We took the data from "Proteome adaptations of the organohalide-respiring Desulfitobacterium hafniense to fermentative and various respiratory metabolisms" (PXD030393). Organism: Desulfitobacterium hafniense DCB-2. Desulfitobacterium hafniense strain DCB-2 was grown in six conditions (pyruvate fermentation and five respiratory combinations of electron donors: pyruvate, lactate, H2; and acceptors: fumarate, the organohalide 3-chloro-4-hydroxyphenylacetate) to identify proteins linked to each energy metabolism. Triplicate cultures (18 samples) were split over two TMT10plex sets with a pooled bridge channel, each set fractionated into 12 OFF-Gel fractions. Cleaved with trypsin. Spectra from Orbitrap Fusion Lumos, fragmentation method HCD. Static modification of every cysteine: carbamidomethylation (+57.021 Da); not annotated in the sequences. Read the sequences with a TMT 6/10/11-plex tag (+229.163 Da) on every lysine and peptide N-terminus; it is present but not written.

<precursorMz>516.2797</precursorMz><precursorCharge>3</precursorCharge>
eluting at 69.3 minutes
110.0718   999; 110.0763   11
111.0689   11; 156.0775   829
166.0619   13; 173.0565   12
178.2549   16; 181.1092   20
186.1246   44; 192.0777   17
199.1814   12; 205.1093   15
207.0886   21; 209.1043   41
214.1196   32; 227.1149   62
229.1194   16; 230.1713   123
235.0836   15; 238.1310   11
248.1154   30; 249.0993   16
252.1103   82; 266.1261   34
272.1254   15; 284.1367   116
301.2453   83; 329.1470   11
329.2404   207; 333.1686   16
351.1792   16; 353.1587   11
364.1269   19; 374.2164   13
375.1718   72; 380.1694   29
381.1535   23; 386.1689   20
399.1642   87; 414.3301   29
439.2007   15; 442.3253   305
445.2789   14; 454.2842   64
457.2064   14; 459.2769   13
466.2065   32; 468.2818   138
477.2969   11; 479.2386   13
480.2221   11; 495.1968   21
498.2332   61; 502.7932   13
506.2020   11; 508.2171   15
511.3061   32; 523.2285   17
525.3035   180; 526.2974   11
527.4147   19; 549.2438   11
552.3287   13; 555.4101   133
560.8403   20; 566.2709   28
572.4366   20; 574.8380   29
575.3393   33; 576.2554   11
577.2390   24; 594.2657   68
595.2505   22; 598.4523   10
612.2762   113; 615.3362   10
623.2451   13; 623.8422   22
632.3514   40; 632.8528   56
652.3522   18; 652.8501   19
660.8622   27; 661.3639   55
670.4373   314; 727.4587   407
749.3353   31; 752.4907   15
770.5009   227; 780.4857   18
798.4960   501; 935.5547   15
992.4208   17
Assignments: 156.0775 [y1 +H], 227.1149 [y2 +A], 284.1367 [y3 +G], 399.1642 [y4 +D], 498.2332 [y5 +V], 612.2762 [y6 +N], 749.3353 [y7 +H], 375.1718 [y7^2], 439.2007 [y9^2 +GA], 992.4208 [y10 +D], 329.2404 [b1 +V], 442.3253 [b2 +L], 555.4101 [b3 +I], 670.4373 [b4 +D], 727.4587 [b5 +G], 798.4960 [b6 +A], 935.5547 [b7 +H], 468.2818 [b7^2], 525.3035 [b8^2 +N], 574.8380 [b9^2 +V], 632.3514 [b10^2 +D], 660.8622 [b11^2 +G], 209.1043 [y2-H2O], 266.1261 [y3-H2O], 381.1535 [y4-H2O], 480.2221 [y5-H2O], 594.2657 [y6-H2O], 595.2505 [y6-NH3], 780.4857 [b6-H2O], 459.2769 [b7-H2O^2], 623.8422 [b10-NH3^2], 652.3522 [b11-NH3^2], 301.2453 [a1], 414.3301 [a2], 527.4147 [a3], 770.5009 [a6], 173.0565 [internal DG], 186.1246 [internal NV-CO], 214.1196 [internal NV], 229.1194 [internal ID], 252.1103 [internal HN], 272.1254 [internal VDG], 329.1470 [internal NVD], 351.1792 [internal HNV], 380.1694 [internal GAHN], 386.1689 [internal NVDG], 466.2065 [internal HNVD], 110.0718 [immonium H], 230.1713 [tag ion], 575.3393 [b9^2 isotope], 632.8528 [b10^2 isotope], 652.8501 [b11-NH3^2 isotope]
Suggested sequence: VLIDGAHNVDGAH [99%]
Calculated monoisotopic mass: 1545.8102 Da; Explained intensity: 89%; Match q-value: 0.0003; Taxon: Desulfitobacterium hafniense; Specificity: one end was not made by the enzyme